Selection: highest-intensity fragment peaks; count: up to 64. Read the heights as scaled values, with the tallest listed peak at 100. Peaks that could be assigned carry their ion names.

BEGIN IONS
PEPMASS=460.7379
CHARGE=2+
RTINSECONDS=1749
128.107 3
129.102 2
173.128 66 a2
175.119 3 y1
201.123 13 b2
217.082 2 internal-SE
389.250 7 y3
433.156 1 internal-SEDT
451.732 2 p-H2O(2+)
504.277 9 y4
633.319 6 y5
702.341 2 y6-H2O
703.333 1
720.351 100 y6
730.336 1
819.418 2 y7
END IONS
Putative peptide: TVSEDTIR
Match confidence: 99%
Chemical formula: C37H65N11O16
Precursor mass error: +0.2 ppm
Bonds covered: 6 of 7
Protein match: Ribosome-recycling factor, mitochondrial (MRRF, Q96E11)
Organism: Homo sapiens
Neutral mass: 919.461 Da
Order not shown by the fragments: T6-I7

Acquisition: Species of origin: Homo sapiens. Fragmentation | HCD.